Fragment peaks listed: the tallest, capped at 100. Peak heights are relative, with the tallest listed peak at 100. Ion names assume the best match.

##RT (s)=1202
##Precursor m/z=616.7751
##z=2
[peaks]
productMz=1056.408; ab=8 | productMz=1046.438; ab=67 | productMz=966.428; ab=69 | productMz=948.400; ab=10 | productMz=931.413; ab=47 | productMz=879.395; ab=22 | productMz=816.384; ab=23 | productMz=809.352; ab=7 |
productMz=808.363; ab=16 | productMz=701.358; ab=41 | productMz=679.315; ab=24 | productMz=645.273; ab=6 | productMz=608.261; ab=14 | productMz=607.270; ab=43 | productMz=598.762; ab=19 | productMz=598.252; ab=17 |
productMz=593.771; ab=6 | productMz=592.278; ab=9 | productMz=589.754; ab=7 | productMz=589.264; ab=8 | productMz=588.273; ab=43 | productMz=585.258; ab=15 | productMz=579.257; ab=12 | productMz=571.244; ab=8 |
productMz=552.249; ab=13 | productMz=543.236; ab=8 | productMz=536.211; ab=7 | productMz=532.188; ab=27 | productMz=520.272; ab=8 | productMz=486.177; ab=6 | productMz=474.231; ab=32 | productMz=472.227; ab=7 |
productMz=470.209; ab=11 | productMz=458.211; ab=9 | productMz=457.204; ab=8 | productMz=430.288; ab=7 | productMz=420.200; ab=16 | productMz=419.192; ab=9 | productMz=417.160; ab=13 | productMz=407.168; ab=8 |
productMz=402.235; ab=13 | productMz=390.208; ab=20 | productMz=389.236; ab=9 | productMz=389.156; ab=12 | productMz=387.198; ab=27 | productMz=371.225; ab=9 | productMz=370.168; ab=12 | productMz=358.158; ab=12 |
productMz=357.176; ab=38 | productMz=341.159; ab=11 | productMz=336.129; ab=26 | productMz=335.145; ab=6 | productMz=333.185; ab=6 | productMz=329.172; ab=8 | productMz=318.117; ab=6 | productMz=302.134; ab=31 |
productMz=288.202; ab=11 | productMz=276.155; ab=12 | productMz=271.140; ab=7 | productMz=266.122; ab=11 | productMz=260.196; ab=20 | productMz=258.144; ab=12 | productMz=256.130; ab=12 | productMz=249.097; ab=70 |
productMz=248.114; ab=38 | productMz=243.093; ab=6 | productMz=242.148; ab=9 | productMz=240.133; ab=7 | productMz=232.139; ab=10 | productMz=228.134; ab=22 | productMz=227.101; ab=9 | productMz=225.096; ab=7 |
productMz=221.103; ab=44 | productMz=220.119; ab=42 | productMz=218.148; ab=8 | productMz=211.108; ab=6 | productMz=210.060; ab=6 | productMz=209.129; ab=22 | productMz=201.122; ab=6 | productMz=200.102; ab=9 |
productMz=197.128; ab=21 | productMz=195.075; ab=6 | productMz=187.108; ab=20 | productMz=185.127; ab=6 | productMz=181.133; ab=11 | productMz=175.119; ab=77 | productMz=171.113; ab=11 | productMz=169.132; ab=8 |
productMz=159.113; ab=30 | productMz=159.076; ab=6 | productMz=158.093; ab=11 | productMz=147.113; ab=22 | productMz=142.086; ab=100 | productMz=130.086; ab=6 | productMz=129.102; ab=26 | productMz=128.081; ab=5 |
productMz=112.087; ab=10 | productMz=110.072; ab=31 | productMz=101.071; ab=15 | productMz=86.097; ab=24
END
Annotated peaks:
y1: 175.119
y3: 387.198
y4: 474.231
y5: 588.273
y6: 701.358
y7: 816.384
y8: 931.413
y9: 1046.438
b2: 302.134
b3: 417.160
b4: 532.188
b5: 645.273
y1-17: 158.093
y3-17: 370.168
y4-17: 457.204
y5-17: 571.244
a1: 159.113
parent-17^2+: 608.261
Imm-L/I: 86.097
Imm-R-17: 112.087
Proposed peptides:
* K(+58.01)DDDLNSPDR 0.75
Observed mass: 1231.536 Da

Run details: The study's record names Caenorhabditis elegans and Homo sapiens. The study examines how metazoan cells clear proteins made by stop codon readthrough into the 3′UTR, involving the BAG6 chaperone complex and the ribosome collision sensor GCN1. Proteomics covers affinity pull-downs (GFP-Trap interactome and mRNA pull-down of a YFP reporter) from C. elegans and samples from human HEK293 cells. The digestion used trypsin. Run on Q Exactive HF, fragmented with HCD.